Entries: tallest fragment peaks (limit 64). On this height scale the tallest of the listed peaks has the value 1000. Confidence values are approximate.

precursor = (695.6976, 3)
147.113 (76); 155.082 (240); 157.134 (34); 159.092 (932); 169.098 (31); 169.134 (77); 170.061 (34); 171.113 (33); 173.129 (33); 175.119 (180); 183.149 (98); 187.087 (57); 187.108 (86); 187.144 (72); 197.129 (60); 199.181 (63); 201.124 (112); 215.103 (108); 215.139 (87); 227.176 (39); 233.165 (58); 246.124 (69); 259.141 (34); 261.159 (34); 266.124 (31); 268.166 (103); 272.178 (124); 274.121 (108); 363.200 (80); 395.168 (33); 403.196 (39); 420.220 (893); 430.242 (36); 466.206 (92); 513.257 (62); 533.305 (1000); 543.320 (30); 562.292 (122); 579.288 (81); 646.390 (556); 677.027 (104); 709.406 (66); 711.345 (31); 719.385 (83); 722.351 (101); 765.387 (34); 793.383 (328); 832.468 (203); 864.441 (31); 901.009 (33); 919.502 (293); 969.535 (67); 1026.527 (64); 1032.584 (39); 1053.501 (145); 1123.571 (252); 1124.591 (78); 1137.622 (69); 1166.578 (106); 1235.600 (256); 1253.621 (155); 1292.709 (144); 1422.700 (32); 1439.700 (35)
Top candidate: VDIAEGHAPYLSWILGSTR (99%)
PTMs: none
Chemical formula: C95H145N25O28
Monoisotopic mass: 2084.0691 Da
Protein match: Divalent ion tolerance protein (cutA, Q1D2U2)
Precursor neutral mass: 2084.071 Da
Residues the ladder does not order: V1-D2, I3-H7, P9-Y10, S17-T18
Annotated peaks: 175.119 (y1), 363.200 (y3), 420.220 (y4), 533.305 (y5), 646.390 (y6), 832.468 (y7), 919.502 (y8), 1032.584 (y9), 1292.709 (y11), 215.103 (b2), 722.351 (b7), 793.383 (b8), 1053.501 (b10), 1166.578 (b11), 1253.621 (b12), 1439.700 (b13), 259.141 (y2-NH3), 403.196 (y4-NH3), 1235.600 (b12-H2O), 711.345 (b13-H2O^2+), 187.108 (a2), 765.387 (a8), 169.098 (internal AP), 171.113 (internal LG), 173.129 (internal LS-CO), 199.181 (internal IL-CO), 201.124 (internal LS), 227.176 (internal IL), 246.124 (internal SW-CO), 266.124 (internal GHA), 274.121 (internal SW), 395.168 (internal AEGH), 159.092 (imm(W))

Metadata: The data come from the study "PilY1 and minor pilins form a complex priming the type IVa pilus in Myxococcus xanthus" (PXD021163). Species sampled: Myxococcus xanthus DK 1622. Recorded for this sample: strain: DK1622 derivative. Proteins were proteolysed with trypsin. Note that the instrument was Q Exactive.